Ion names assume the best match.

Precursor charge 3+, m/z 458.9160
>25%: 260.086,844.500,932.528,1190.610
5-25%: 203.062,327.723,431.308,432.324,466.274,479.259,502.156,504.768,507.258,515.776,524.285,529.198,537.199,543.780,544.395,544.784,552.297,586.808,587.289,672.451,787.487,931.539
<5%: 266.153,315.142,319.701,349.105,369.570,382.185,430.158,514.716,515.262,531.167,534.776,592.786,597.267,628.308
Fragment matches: 431.308: y3 +KKR, 544.395: y4 +L, 672.451: y5 +Q, 787.487: y6 +D, 844.500: y7 +G, 931.539: y8 +S, 466.274: y8 2+, 552.297: y10 2+ +GD, 1190.610: y11 +S, 515.262: y9-NH3 2+, 543.780: y10-NH3 2+, 586.808: y11-H2O 2+, 587.289: y11-NH3 2+, 260.086: internal-SGD
Leading candidate: AISGDSGDQLKKR
Certainty: 99%
Formula: C56H99N19O21; Calculated mass: 1373.7263 Da; Precursor error: -0.1 ppm; Explained intensity: 61%; Backbone bonds with an ion: 8 of 12; From protein: AMP nucleosidase (amn, A0A0H3C461); Position in protein: 357-369; Neutral mass: 1373.726 Da

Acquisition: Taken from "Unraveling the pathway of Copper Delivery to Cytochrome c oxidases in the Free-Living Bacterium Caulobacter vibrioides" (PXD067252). organism=Caulobacter vibrioides NA1000. Sample details: strain: NA1000; material: whole cells. Protease for the digest: trypsin. Note that the instrument was timsTOF Pro.